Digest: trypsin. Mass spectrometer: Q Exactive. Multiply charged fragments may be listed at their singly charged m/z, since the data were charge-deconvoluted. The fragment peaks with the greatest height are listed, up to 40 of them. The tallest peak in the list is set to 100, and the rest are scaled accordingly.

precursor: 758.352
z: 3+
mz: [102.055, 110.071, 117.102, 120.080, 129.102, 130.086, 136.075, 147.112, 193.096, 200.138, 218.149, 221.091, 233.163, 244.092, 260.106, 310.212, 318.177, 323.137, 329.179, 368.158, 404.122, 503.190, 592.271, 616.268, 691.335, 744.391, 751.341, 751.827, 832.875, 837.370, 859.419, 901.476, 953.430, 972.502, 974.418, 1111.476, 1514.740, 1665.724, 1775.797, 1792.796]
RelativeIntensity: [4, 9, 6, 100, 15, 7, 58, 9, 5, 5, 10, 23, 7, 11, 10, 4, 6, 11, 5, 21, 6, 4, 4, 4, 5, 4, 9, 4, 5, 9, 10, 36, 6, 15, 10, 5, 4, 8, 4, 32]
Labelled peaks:
147.11	y1+ +K
218.15	y2+ +A
837.37	y7+
1111.48	y9+ +HH
751.34	y13++
832.88	y14++ +Y
1792.80	y16+ +GA
221.09	b2+ +YG
368.16	b3+ +F
129.10	y1-H2O+
130.09	y1-NH3+
200.14	y2-H2O+
329.18	y3-H2O+
193.10	a2+
318.18	internal GFL
102.06	imm. E
110.07	imm. H
120.08	imm. F
136.08	imm. Y
Interpretation: YGFLGAYGYGLHHFNNDEAK, probability 0.99
Modifications: none; Theoretical neutral mass: 2272.0338 Da; Backbone bonds with an ion: 9 of 19; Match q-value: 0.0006; Observed mass: 2272.034 Da